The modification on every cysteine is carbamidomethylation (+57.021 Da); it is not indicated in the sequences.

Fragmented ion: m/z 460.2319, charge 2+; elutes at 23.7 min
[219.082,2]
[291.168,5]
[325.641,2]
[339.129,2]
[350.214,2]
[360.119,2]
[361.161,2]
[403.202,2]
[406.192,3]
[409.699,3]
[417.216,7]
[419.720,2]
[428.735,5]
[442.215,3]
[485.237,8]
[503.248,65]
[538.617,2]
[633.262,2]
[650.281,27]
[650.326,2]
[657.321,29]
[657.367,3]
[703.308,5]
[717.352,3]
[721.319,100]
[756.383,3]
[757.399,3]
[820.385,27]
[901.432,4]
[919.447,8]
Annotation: 291.168 [y3] | 325.641 [y6++] | 360.119 [internal M(+15.99)PD] | 361.161 [y7++] | 406.192 [y4] | 417.216 [b4] | 485.237 [y5-H2O] | 503.248 [y5] | 633.262 [y6-NH3] | 650.281 [y6] | 657.321 [y7-CH4SO] | 703.308 [y7-H2O] | 721.319 [y7] | 756.383 [y8-CH4SO] | 820.385 [y8]
Ranking:
1. VVAM(+15.99)PDGSK (99%)
Formula: C38H66N10O14S
Monoisotopic mass: 918.4481 Da
Mass error: +1.3 ppm
Cleavages seen: 6 of 8
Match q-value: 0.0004
Source protein: Tail fiber protein (A0A6M4B9N9)
Residues the ladder does not order: G7-K9

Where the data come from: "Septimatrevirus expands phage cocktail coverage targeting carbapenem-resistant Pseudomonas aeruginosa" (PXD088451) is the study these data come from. Septimatrevirus and Pbunavirus phages were isolated and characterized for host range against carbapenem-resistant Pseudomonas aeruginosa, cytotoxicity and cocktail stability. Proteomics was used to characterize a purified phage preparation (virion proteins); a single run is deposited. Enzyme: trypsin. The instrument used was timsTOF HT.